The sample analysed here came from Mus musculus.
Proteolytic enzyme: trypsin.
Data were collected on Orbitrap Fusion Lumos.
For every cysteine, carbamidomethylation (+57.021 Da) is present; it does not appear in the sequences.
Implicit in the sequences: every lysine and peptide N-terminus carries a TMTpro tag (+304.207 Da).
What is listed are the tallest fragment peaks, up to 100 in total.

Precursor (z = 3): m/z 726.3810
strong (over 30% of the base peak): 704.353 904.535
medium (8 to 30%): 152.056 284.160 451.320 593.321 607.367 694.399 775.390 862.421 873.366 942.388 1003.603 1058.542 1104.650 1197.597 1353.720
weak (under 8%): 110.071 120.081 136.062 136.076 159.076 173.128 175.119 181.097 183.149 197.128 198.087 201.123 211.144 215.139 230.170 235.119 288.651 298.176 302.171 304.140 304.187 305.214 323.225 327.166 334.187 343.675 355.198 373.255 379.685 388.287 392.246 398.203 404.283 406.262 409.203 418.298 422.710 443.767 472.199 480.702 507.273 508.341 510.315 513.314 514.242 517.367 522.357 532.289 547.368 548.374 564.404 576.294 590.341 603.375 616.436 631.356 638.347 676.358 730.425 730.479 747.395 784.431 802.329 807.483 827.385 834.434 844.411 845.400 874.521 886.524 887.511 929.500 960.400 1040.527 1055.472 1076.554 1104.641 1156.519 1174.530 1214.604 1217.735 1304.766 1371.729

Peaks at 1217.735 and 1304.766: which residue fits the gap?
Difference 87.031, in line with serine (S) (residue mass 87.032).

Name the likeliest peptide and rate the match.
#1 SDS(ph)QASLTVPLSPHVVR (prob. 99%)

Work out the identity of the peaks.
175.119 y1, 373.255 y3, 510.315 y4, 607.367 y5, 304.187 y5^2, 694.399 y6, 807.483 y7, 904.535 y8, 1003.603 y9, 1104.650 y10, 1217.735 y11, 1304.766 y12, 392.246 b1, 507.273 b2, 802.329 b4, 873.366 b5, 960.400 b6, 1174.530 b8, 590.341 y5-NH3, 886.524 y8-H2O, 887.511 y8-NH3, 443.767 y8-H2O^2, 576.294 b3-H3PO4, 704.353 b4-H3PO4, 775.390 b5-H3PO4, 862.421 b6-H3PO4, 942.388 b6-H2O, 1055.472 b7-H2O, 1076.554 b8-H3PO4, 1156.519 b8-H2O, 159.076 int(AS), 173.128 int(SL-CO), 183.149 int(PL-CO), 197.128 int(VP), 201.123 int(SL), 211.144 int(PL), 215.139 int(LT), 235.119 int(PH), 284.160 int(SLT-H2O), 298.176 int(TVP), 302.171 int(SLT), 334.187 int(PHV), 532.289 int(PLSPH), 631.356 int(PLSPHV), 110.071 immonium H, 305.214 cleaved tag

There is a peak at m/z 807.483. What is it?
The m/z 807.483 peak is y7, meaning the last 7 residues (LSPHVVR), charge 1+.

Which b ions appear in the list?
b1, b2, b4, b5, b6 and b8.

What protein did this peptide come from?
Guanine nucleotide exchange protein SMCR8 (Smcr8, Q3UMB5), residues 486 to 502.